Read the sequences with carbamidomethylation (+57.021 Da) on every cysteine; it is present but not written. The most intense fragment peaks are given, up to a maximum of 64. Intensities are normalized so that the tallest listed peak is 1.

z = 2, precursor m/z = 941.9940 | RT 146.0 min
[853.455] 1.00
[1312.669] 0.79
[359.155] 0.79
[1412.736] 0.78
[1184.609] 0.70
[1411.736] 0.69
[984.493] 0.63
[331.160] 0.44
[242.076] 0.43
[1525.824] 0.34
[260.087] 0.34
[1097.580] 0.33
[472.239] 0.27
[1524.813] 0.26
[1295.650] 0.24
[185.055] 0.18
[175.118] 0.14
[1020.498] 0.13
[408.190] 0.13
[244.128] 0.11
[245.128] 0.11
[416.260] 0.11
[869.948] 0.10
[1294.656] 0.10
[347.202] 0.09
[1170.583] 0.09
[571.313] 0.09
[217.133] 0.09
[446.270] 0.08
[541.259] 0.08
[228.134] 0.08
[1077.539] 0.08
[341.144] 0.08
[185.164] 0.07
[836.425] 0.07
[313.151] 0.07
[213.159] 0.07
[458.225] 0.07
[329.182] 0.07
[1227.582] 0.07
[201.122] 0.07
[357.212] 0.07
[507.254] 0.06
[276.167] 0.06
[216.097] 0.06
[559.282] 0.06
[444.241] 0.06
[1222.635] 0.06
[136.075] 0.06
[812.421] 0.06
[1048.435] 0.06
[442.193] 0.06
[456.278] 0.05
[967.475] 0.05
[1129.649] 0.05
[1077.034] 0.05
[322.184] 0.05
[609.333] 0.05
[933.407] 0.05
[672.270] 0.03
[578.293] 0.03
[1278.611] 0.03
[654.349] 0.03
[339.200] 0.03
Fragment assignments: 175.118 y(1)+ +R | 276.167 y(2)+ +T | 347.202 y(3)+ +A | 446.270 y(4)+ +V | 609.333 y(5)+ +Y | 853.455 y(7)+ +PF | 984.493 y(8)+ +M | 1097.580 y(9)+ +L | 1184.609 y(10)+ +S | 1312.669 y(11)+ +Q | 1411.736 y(12)+ +V | 1524.813 y(13)+ +I | 260.087 b(3)+ +DSG | 359.155 b(4)+ +V | 472.239 b(5)+ +I | 836.425 y(7)-NH3+ | 967.475 y(8)-NH3+ | 1294.656 y(11)-H2O+ | 1295.650 y(11)-NH3+ | 185.055 b(2)-H2O+ | 242.076 b(3)-H2O+ | 341.144 b(4)-H2O+ | 331.160 a(4)+ | 444.241 a(5)+ | 185.164 internal VI-CO | 201.122 internal SL | 213.159 internal VI | 216.097 internal QS | 217.133 internal PF-CO | 228.134 internal VQ | 244.128 internal SGV | 245.128 internal PF | 329.182 internal QSL | 357.212 internal SGVI | 408.190 internal PFY | 578.293 internal PFYVA | 136.075 imm Y | 1412.736 y(12)+ isotope | 1525.824 y(13)+ isotope
Ranking:
1. DSGVIVQSLMPFYVATR | 0.99
Elemental formula: C85H135N21O25S | Matched intensity: 86% | Backbone bonds with an ion: 13 of 16 | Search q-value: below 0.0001 | Source protein: Hydroxysteroid dehydrogenase-like protein 1,Very-long-chain 3-oxoacyl-CoA reductase,Very-long-chain 3-oxoacyl-CoA reductase-B,Inactive hydroxysteroid dehydrogenase-like protein 1 (MEDL_39692, A0A8S3T7W0) | Taxon: Mytilus edulis | Observed mass: 1881.973 Da

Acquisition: The sample comes from Mytilus edulis. Recorded for this sample: material: digestive gland mitochondria; extract: phosphoprotein enrichment; treatment: hypoxia-reoxygenation (10 min anoxia, 15 min reoxygenation). Proteolysis was carried out with trypsin. Note that the instrument was Q Exactive.